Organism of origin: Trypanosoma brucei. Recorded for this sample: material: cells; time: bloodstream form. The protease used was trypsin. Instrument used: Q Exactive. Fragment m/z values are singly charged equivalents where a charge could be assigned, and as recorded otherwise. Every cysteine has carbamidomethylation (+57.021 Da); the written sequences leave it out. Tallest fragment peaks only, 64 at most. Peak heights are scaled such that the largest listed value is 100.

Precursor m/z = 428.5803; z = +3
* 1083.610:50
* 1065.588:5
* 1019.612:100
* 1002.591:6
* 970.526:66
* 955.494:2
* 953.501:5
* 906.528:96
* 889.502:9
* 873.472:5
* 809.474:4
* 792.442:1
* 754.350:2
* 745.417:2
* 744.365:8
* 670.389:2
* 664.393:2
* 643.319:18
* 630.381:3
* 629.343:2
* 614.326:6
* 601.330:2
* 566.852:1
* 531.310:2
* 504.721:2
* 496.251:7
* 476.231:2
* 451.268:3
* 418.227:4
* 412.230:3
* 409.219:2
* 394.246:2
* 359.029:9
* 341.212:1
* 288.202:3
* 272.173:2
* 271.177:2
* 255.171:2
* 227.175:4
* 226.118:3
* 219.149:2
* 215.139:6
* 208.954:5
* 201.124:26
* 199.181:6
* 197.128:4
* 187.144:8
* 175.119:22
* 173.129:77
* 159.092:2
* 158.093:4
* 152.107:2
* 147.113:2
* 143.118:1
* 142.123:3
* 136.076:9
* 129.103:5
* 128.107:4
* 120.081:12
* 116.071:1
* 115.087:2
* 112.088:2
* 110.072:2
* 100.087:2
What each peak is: 112.088 (immonium R-NH3); 158.093 (y1-NH3); 173.129 (a2); 175.119 (y1); 201.124 (b2); 412.230 (y4-CH4SO); 476.231 (y4); 745.417 (y6); 809.474 (y7-CH4SO); 873.472 (y7); 906.528 (y8-CH4SO); 953.501 (y8-NH3); 970.526 (y8); 1019.612 (y9-CH4SO); 1083.610 (y9)
Peptide call: SILPQLRPGM(ox)R (0.98)
PTMs: oxidation on M10
Calculated mass: 1282.7180 Da
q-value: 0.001
Organism: Trypanosoma brucei